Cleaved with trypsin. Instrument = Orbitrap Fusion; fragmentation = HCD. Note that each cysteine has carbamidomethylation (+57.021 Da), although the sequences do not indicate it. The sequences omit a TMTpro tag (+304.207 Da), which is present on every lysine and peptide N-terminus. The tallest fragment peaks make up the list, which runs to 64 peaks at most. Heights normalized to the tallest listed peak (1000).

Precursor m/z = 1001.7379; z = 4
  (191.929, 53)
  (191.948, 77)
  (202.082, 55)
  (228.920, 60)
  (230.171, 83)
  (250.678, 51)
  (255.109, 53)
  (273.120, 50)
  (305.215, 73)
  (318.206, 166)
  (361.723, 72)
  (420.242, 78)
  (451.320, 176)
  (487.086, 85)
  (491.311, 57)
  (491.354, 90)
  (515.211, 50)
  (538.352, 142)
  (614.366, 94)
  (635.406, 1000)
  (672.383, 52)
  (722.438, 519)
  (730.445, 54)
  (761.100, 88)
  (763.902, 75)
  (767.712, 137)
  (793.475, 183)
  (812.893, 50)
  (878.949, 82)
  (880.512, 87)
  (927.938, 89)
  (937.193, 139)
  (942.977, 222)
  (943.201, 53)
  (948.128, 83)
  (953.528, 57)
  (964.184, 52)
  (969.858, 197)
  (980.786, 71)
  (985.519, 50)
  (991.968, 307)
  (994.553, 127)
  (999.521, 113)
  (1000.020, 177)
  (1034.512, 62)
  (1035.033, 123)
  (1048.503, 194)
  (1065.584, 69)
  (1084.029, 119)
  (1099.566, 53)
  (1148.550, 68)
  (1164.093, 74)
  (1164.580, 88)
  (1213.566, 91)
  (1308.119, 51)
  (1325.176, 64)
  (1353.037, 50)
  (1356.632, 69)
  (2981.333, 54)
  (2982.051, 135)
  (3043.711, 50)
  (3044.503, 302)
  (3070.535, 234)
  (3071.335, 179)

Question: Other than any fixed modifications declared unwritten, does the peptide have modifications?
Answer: Yes - phosphorylation on S7.

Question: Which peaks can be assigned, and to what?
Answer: y1 +K 451.320 | y2 +S 538.352 | y3 +P 635.406 | y3++ 318.206 | y4 +S 722.438 | y4++ 361.723 | y5 +A 793.475 | y6 +S 880.512 | y7 +N 994.553 | y8 +A 1065.584 | b1 +D 420.242 | b5++ 614.366 | b8++ +DS[Phospho]D 812.893 | b10++ +TE 927.938 | b11++ +Q 991.968 | b12++ +I 1048.503 | b13++ +A 1084.029 | b14++ +E 1148.550 | b8-H3PO4++ 763.902 | b10-H3PO4++ 878.949 | b11-H3PO4++ 942.977 | b12-H3PO4++ 999.521 | b13-H3PO4++ 1035.033 | b14-H3PO4++ 1099.566 | b15-H3PO4++ 1164.093 | int. NS 202.082 | int. ANS-H2O 255.109 | int. ANS 273.120 | tag ion 305.215 | b12-H3PO4++ isotope 1000.020

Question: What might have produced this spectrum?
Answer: DIKFDDS[Phospho]DTEQIAEEGDDNLANSASPSK, 98%

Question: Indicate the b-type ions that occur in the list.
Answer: b1, b5, b8, b10, b11, b12, b13 and b14.

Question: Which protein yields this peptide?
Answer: 1-phosphatidylinositol 3-phosphate 5-kinase (Pikfyve, Q9Z1T6), residues 469 to 496.